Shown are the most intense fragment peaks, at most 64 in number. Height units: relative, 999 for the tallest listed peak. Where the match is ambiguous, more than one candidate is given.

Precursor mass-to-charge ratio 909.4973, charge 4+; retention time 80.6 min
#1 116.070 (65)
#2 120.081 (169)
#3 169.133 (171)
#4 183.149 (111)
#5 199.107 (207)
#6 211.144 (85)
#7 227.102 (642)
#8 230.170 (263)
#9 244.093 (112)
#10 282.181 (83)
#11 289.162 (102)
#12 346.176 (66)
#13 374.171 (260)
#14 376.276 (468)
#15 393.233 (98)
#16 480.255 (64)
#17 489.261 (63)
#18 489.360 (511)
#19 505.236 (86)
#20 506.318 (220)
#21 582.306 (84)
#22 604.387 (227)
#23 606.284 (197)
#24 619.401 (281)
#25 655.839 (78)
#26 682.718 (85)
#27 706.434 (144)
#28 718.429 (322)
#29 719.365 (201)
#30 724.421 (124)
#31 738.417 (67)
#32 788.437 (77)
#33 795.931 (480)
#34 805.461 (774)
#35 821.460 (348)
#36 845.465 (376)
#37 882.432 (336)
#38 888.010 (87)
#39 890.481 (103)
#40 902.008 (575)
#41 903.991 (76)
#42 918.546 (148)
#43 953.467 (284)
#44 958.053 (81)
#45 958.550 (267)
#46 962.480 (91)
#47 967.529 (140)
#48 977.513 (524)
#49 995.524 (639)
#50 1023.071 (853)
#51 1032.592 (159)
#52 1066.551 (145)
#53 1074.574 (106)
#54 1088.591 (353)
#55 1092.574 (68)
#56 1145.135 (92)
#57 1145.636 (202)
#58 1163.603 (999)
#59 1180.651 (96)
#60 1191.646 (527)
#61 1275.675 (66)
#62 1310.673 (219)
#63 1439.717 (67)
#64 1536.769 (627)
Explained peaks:
230.17,cleaved tag
376.28,y1
489.36,y2
604.39,y3
718.43,y4
738.42,b10++
788.44,y5-NH3
795.93,b11++
805.46,y5
845.47,b12++
902.01,b13++
918.55,y6
958.55,b14++
962.48,b7
1023.07,b15++
1032.59,y7
1088.59,b16++
1145.14,b17++
1145.64,b17++ M+1
1180.65,b18++
1275.68,y9
Possible sequences: {"MSVGDK[+229.1629]DK[+229.1629]GVDVIIEMLANENLSNDLK[+229.1629]": "99%"}
Precursor mass error: +1.0 ppm
Share of listed intensity explained: 41%
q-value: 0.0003
Organism: Mus musculus
Measured neutral mass: 3633.960 Da
Order not shown by the fragments: M1-D7, K8-V10, N19-E20

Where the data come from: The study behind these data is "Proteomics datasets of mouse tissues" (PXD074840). The biological material was derived from Mus musculus. The sample: strain: C57BL/6N; sex: male and female mixed in TMT set. The sample was digested using trypsin. Tandem mass spectra were obtained on Orbitrap Exploris 240 by means of HCD fragmentation.